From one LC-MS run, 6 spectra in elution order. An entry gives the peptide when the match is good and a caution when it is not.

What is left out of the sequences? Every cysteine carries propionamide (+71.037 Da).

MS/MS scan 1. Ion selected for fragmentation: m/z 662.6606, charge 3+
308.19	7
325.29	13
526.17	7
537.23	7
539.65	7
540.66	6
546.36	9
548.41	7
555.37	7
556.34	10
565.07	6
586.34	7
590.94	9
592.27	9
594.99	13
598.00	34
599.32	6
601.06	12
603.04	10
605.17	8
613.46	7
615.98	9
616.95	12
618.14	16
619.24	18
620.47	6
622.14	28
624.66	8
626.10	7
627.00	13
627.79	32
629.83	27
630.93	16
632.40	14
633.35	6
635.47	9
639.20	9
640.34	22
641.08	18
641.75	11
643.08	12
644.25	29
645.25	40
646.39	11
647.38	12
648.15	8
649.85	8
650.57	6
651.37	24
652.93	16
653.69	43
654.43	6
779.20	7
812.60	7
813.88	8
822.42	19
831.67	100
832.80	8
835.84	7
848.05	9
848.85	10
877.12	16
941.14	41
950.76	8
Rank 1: NPLPSKETIEQEKQ[Deamidated]AGES, 0.25 / NPLPSKETIEQ[Deamidated]EKQAGES, 0.25
Fragment assignments (top candidate):
308.19	7	b3-NH3
325.29	13	b3
526.17	7	unassigned
537.23	7	unassigned
539.65	7	unassigned
540.66	6	unassigned
546.36	9	b10-H2O^2+
548.41	7	unassigned
555.37	7	b10^2+
556.34	10	unassigned
565.07	6	unassigned
586.34	7	unassigned
590.94	9	unassigned
592.27	9	unassigned
594.99	13	unassigned
598.00	34	unassigned
599.32	6	unassigned
601.06	12	unassigned
603.04	10	unassigned
605.17	8	unassigned
613.46	7	unassigned
615.98	9	unassigned
616.95	12	unassigned
618.14	16	unassigned
619.24	18	unassigned
620.47	6	unassigned
622.14	28	unassigned
624.66	8	unassigned
626.10	7	unassigned
627.00	13	unassigned
627.79	32	b17^3+
629.83	27	unassigned
630.93	16	unassigned
632.40	14	unassigned
633.35	6	unassigned
635.47	9	unassigned
639.20	9	unassigned
640.34	22	unassigned
641.08	18	unassigned
641.75	11	unassigned
643.08	12	unassigned
644.25	29	unassigned
645.25	40	unassigned
646.39	11	unassigned
647.38	12	unassigned
648.15	8	unassigned
649.85	8	unassigned
650.57	6	unassigned
651.37	24	unassigned
652.93	16	unassigned
653.69	43	unassigned
654.43	6	unassigned
779.20	7	unassigned
812.60	7	b14^2+
813.88	8	unassigned
822.42	19	unassigned
831.67	100	y15^2+
832.80	8	unassigned
835.84	7	unassigned
848.05	9	b15^2+
848.85	10	unassigned
877.12	16	unassigned
941.14	41	b17^2+
950.76	8	unassigned

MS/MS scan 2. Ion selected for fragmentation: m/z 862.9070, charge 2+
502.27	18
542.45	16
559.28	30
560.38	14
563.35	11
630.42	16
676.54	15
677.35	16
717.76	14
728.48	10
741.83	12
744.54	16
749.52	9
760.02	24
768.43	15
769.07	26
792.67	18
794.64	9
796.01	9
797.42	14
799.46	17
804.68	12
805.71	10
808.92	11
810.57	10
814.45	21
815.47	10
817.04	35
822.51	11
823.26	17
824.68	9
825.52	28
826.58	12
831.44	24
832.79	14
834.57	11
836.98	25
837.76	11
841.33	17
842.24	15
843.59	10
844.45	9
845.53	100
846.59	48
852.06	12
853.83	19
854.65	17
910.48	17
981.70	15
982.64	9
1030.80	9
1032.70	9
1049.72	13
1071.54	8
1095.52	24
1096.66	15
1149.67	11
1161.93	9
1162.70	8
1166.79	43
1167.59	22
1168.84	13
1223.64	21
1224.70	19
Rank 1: HTGPGILSM[Oxidation]ANAGPNTNG, 0.99
Fragment assignments:
502.27	18	y5
542.45	16	unassigned
559.28	30	y6
560.38	14	y6 isotope
563.35	11	b6
630.42	16	y7
676.54	15	b7
677.35	16	unassigned
717.76	14	unassigned
728.48	10	unassigned
741.83	12	unassigned
744.54	16	unassigned
749.52	9	unassigned
760.02	24	unassigned
768.43	15	unassigned
769.07	26	unassigned
792.67	18	unassigned
794.64	9	unassigned
796.01	9	unassigned
797.42	14	y9-H2O
799.46	17	unassigned
804.68	12	unassigned
805.71	10	unassigned
808.92	11	unassigned
810.57	10	unassigned
814.45	21	unassigned
815.47	10	unassigned
817.04	35	unassigned
822.51	11	unassigned
823.26	17	unassigned
824.68	9	unassigned
825.52	28	unassigned
826.58	12	unassigned
831.44	24	unassigned
832.79	14	unassigned
834.57	11	unassigned
836.98	25	unassigned
837.76	11	unassigned
841.33	17	unassigned
842.24	15	unassigned
843.59	10	unassigned
844.45	9	unassigned
845.53	100	unassigned
846.59	48	unassigned
852.06	12	unassigned
853.83	19	unassigned
854.65	17	unassigned
910.48	17	b9
981.70	15	unassigned
982.64	9	unassigned
1030.80	9	unassigned
1032.70	9	unassigned
1049.72	13	unassigned
1071.54	8	unassigned
1095.52	24	b11
1096.66	15	b11 isotope
1149.67	11	unassigned
1161.93	9	unassigned
1162.70	8	unassigned
1166.79	43	b12
1167.59	22	b12 isotope
1168.84	13	unassigned
1223.64	21	b13
1224.70	19	b13 isotope

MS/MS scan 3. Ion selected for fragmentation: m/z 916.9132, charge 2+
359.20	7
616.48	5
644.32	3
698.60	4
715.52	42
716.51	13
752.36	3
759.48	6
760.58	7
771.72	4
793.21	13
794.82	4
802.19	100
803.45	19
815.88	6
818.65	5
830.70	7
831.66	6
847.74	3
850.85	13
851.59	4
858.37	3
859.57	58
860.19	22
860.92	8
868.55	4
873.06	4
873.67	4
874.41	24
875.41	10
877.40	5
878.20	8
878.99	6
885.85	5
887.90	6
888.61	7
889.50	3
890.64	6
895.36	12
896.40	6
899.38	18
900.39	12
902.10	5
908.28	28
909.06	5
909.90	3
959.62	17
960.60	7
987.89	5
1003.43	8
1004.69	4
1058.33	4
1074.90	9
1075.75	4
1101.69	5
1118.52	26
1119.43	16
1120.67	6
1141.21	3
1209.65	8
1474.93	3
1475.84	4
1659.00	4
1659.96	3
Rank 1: not identified

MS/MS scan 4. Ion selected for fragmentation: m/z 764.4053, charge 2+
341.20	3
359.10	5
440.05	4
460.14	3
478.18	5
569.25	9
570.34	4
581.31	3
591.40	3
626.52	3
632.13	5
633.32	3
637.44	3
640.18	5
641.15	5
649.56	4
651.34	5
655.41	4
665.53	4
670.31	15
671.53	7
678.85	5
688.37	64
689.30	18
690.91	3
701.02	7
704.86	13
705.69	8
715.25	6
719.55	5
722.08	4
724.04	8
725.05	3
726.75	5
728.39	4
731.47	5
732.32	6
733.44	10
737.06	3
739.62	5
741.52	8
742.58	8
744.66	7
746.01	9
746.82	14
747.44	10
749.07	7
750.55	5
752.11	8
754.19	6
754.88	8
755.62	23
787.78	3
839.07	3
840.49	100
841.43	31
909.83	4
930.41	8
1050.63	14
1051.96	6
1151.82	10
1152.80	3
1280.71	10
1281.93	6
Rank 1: VALRGEDVPLTEQT, 0.99
Fragment assignments:
341.20	3	unassigned
359.10	5	y3-H2O
440.05	4	unassigned
460.14	3	unassigned
478.18	5	y4
569.25	9	unassigned
570.34	4	unassigned
581.31	3	unassigned
591.40	3	y5
626.52	3	b6
632.13	5	unassigned
633.32	3	unassigned
637.44	3	unassigned
640.18	5	unassigned
641.15	5	unassigned
649.56	4	unassigned
651.34	5	unassigned
655.41	4	unassigned
665.53	4	unassigned
670.31	15	y6-H2O or y12-H2O^2+
671.53	7	unassigned
678.85	5	unassigned
688.37	64	y6
689.30	18	y6 isotope
690.91	3	unassigned
701.02	7	unassigned
704.86	13	b13^2+
705.69	8	unassigned
715.25	6	unassigned
719.55	5	unassigned
722.08	4	unassigned
724.04	8	unassigned
725.05	3	unassigned
726.75	5	unassigned
728.39	4	unassigned
731.47	5	unassigned
732.32	6	unassigned
733.44	10	unassigned
737.06	3	unassigned
739.62	5	unassigned
741.52	8	b7
742.58	8	unassigned
744.66	7	unassigned
746.01	9	unassigned
746.82	14	unassigned
747.44	10	unassigned
749.07	7	unassigned
750.55	5	unassigned
752.11	8	unassigned
754.19	6	unassigned
754.88	8	unassigned
755.62	23	prec-H2O^2+
787.78	3	unassigned
839.07	3	unassigned
840.49	100	b8
841.43	31	b8 isotope
909.83	4	unassigned
930.41	8	unassigned
1050.63	14	b10
1051.96	6	unassigned
1151.82	10	b11
1152.80	3	b11 isotope
1280.71	10	b12
1281.93	6	unassigned

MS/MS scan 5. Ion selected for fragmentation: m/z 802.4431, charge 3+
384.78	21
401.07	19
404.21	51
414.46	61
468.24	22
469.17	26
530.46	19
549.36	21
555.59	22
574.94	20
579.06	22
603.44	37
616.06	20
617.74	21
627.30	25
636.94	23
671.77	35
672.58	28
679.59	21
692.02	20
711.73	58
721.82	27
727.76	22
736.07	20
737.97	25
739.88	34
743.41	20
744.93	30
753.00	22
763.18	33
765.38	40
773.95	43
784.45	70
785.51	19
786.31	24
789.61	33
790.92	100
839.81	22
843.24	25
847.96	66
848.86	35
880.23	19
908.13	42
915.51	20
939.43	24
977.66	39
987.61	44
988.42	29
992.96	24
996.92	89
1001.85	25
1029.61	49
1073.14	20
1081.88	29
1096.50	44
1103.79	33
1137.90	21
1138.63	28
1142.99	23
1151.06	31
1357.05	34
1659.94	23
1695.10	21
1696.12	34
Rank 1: QILLGPN[Deamidated]TGLSGGM[Oxidation]PGALPSLPGKI, 0.35 / Q[Deamidated]ILLGPNTGLSGGM[Oxidation]PGALPSLPGKI, 0.25
Fragment assignments (top candidate):
384.78	21	unassigned
401.07	19	unassigned
404.21	51	unassigned
414.46	61	y4
468.24	22	unassigned
469.17	26	unassigned
530.46	19	unassigned
549.36	21	unassigned
555.59	22	unassigned
574.94	20	unassigned
579.06	22	unassigned
603.44	37	unassigned
616.06	20	unassigned
617.74	21	unassigned
627.30	25	unassigned
636.94	23	unassigned
671.77	35	unassigned
672.58	28	unassigned
679.59	21	unassigned
692.02	20	unassigned
711.73	58	y7
721.82	27	unassigned
727.76	22	b15^2+
736.07	20	unassigned
737.97	25	unassigned
739.88	34	unassigned
743.41	20	unassigned
744.93	30	unassigned
753.00	22	unassigned
763.18	33	unassigned
765.38	40	unassigned
773.95	43	unassigned
784.45	70	y17^2+
785.51	19	unassigned
786.31	24	unassigned
789.61	33	unassigned
790.92	100	unassigned
839.81	22	unassigned
843.24	25	unassigned
847.96	66	b18^2+
848.86	35	unassigned
880.23	19	unassigned
908.13	42	unassigned
915.51	20	unassigned
939.43	24	unassigned
977.66	39	unassigned
987.61	44	unassigned
988.42	29	unassigned
992.96	24	unassigned
996.92	89	b21^2+
1001.85	25	unassigned
1029.61	49	unassigned
1073.14	20	unassigned
1081.88	29	unassigned
1096.50	44	unassigned
1103.79	33	unassigned
1137.90	21	b24^2+
1138.63	28	unassigned
1142.99	23	unassigned
1151.06	31	unassigned
1357.05	34	b14
1659.94	23	unassigned
1695.10	21	b18
1696.12	34	unassigned

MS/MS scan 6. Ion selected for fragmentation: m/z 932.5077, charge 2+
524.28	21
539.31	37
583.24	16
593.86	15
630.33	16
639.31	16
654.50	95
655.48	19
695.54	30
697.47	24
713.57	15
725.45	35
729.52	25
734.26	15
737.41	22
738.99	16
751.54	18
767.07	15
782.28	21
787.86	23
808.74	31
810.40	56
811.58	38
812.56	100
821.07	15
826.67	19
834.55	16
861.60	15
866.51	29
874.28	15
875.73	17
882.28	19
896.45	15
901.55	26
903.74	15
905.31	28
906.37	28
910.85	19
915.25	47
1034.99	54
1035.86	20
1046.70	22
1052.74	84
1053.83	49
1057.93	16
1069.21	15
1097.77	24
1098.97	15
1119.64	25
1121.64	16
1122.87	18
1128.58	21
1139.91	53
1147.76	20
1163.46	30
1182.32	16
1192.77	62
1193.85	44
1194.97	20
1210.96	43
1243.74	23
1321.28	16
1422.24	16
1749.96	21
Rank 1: TVLLSIQALLSAPNPDDP, 0.90
Fragment assignments:
524.28	21	unassigned
539.31	37	unassigned
583.24	16	unassigned
593.86	15	unassigned
630.33	16	unassigned
639.31	16	unassigned
654.50	95	y6
655.48	19	y6 isotope
695.54	30	unassigned
697.47	24	unassigned
713.57	15	unassigned
725.45	35	y7
729.52	25	unassigned
734.26	15	unassigned
737.41	22	unassigned
738.99	16	unassigned
751.54	18	unassigned
767.07	15	unassigned
782.28	21	unassigned
787.86	23	unassigned
808.74	31	b8-H2O
810.40	56	unassigned
811.58	38	unassigned
812.56	100	y8
821.07	15	unassigned
826.67	19	b8
834.55	16	unassigned
861.60	15	unassigned
866.51	29	unassigned
874.28	15	unassigned
875.73	17	unassigned
882.28	19	unassigned
896.45	15	unassigned
901.55	26	unassigned
903.74	15	unassigned
905.31	28	unassigned
906.37	28	unassigned
910.85	19	unassigned
915.25	47	unassigned
1034.99	54	unassigned
1035.86	20	unassigned
1046.70	22	unassigned
1052.74	84	b10
1053.83	49	b10 isotope
1057.93	16	unassigned
1069.21	15	unassigned
1097.77	24	unassigned
1098.97	15	unassigned
1119.64	25	unassigned
1121.64	16	unassigned
1122.87	18	b11-NH3
1128.58	21	unassigned
1139.91	53	b11
1147.76	20	unassigned
1163.46	30	unassigned
1182.32	16	unassigned
1192.77	62	unassigned
1193.85	44	unassigned
1194.97	20	unassigned
1210.96	43	b12
1243.74	23	unassigned
1321.28	16	unassigned
1422.24	16	unassigned
1749.96	21	unassigned

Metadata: The material is from Homo sapiens. Sample details: material: neurons. Digestion was done with trypsin. These are CID spectra acquired on LTQ Orbitrap Velos. Fragment tolerance: 0.5 m/z.